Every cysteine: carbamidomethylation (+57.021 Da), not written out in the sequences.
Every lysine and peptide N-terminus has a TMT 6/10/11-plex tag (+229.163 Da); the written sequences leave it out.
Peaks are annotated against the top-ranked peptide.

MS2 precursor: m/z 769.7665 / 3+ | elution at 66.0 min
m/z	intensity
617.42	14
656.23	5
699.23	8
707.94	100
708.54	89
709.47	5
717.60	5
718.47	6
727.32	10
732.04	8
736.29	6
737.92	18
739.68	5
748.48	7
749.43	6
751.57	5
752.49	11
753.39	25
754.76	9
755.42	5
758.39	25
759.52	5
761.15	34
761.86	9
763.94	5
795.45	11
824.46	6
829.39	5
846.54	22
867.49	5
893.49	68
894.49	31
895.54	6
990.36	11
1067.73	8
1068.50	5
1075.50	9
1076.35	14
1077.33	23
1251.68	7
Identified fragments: y4 at 617.42 | y5 at 718.47 | y6 at 846.54 | y9 2+ at 707.94 | b6 at 893.49 | b10 2+ at 795.45 | y6-NH3 at 829.39 | y9-H2O 2+ at 699.23 | y14 2+ or b7 at 990.36 | precursor-H2O 3+ at 763.94
Possible identities:
  VSSQFDPNKQTPSGK, 90%
Chemical formula: C93[13C]12H170N23[15N]3O31
Error: -2.7 ppm
Bonds covered: 4 of 14
Precursor neutral mass: 2306.278 Da
Order not shown by the fragments: V1-D6, P7-K9, P12-K15

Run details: The sample was sourced from Homo sapiens. Proteins were subjected to digestion with trypsin. Fragmentation: CID; instrument: Orbitrap Fusion Lumos. MS2 resolution: low (0.5 m/z tolerance).